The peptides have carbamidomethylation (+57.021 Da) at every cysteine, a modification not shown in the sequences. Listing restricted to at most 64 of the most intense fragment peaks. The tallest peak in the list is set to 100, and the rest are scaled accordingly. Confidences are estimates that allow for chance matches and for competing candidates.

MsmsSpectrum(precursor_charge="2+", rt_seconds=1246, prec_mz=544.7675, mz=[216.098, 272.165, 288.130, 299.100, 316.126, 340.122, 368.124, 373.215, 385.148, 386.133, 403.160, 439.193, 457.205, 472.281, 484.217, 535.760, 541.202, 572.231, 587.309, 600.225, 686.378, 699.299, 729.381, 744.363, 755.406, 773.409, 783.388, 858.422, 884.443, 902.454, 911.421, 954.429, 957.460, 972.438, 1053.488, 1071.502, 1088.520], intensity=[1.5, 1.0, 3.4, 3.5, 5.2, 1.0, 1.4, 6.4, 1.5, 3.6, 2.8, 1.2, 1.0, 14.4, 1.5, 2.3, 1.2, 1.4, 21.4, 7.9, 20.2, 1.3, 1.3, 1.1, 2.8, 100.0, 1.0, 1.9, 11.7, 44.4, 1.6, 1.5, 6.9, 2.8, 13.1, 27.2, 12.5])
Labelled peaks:
y2+	272.165
a2+	288.130
b2+	316.126
y3+	373.215
b3-H2O+	385.148
b3+	403.160
y4+	472.281
b4-H2O+	484.217
parent-H2O++	535.760
y5+	587.309
y6+	686.378
y7-H2O+	755.406
y7+	773.409
y8-H2O+	884.443
y8+	902.454
parent+	1088.520
Match: WESVDVTPR
Estimated confidence: very high
Close rivals: none found
PTMs: none
Formula: C48H73N13O16
Precursor error: -8.6 ppm
Matched intensity: 75%
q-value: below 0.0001

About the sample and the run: Material from Periconia digitata was analysed. Proteomic data were generated to support genome annotation of the fungus Periconia digitata, grown in several liquid media. Mycelium proteins were extracted sequentially with different buffers and analysed by LC-MS/MS. Digestion of the proteins employed trypsin. Spectra from timsTOF Pro.